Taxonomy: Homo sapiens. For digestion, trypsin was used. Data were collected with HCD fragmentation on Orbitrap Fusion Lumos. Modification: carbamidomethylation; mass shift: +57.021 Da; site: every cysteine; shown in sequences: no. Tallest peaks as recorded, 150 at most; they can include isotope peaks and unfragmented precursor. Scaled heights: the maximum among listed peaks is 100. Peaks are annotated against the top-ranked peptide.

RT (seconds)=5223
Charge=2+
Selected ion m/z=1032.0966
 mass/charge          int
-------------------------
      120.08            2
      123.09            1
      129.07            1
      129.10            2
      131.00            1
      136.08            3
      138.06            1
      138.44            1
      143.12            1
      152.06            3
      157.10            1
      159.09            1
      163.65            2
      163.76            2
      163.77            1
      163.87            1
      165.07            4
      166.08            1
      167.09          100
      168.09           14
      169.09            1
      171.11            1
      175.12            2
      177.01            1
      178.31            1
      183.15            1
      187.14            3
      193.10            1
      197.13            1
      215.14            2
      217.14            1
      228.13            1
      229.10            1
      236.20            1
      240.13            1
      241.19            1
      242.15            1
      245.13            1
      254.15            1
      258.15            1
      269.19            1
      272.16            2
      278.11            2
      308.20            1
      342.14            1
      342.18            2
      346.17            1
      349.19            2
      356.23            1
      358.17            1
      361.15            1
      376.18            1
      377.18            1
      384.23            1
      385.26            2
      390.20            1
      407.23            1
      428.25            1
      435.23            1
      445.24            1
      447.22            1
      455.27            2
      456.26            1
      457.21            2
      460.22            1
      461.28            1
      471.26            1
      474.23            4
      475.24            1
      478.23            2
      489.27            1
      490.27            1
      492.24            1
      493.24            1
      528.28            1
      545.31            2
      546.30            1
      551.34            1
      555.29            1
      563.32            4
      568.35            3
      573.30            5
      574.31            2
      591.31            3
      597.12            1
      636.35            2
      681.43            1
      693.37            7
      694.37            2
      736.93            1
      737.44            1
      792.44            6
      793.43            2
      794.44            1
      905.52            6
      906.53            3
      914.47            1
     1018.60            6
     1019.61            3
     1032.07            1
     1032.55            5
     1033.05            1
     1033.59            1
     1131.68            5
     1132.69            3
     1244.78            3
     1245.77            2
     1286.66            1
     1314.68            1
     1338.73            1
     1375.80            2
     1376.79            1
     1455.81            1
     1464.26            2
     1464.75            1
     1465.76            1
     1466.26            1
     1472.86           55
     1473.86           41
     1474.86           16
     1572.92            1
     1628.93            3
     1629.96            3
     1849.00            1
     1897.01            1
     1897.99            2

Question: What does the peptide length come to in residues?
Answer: 20 amino acid residues.

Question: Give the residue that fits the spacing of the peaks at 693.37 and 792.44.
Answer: The spacing comes out at 99.07. That corresponds to valine (V), residue mass 99.07.

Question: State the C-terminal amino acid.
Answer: R (arginine).

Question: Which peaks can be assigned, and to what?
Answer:
* 1472.86 = y14
* 1473.86 = y14 M+1
* 1474.86 = y14 M+2
* 693.37 = y7
* 1018.60 = y10
* 905.52 = y9
* 792.44 = y8
* 573.30 = b6-18
* 1131.68 = y11
* 474.23 = b5-18
* 563.32 = a6
* 1132.69 = y11 M+1
* 1628.93 = y16
* 136.08 = immonium Y
* 187.14 = a2
* 1019.61 = y10 M+1
* 568.35 = internal PMLLL
* 591.31 = b6
* 1244.78 = y12
* 342.18 = internal PML
* 793.43 = y8 M+1
* 175.12 = y1
* 272.16 = b3
* 278.11 = internal GYG
* 129.10 = internal GV-28
* 120.08 = immonium F
* 215.14 = b2
* 455.27 = internal PMLL
* 694.37 = y7 M+1
* 574.31 = b6-18 M+1
* 1375.80 = y13
* 636.35 = y6
* 1245.77 = y12 M+1
* 681.43 = internal PMLLLI
* 377.18 = internal GYGV
* 492.24 = b5
* 1376.79 = y13 M+1
* 407.23 = a4
* 435.23 = b4
* 229.10 = internal PM
* 475.24 = b5-18 M+1
* 254.15 = b3-18
* 1849.00 = y18
* 736.93 = y14^2+
* 794.44 = y8 M+2
* 197.13 = b2-18
* 914.47 = b9-18
* 493.24 = b5 M+1
* 143.12 = internal LG-28
* 171.11 = internal LG
* 157.10 = internal GV

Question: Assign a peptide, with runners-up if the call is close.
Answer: TLGYGVPMLLLIVGGSFGLR
Estimated probability: 90%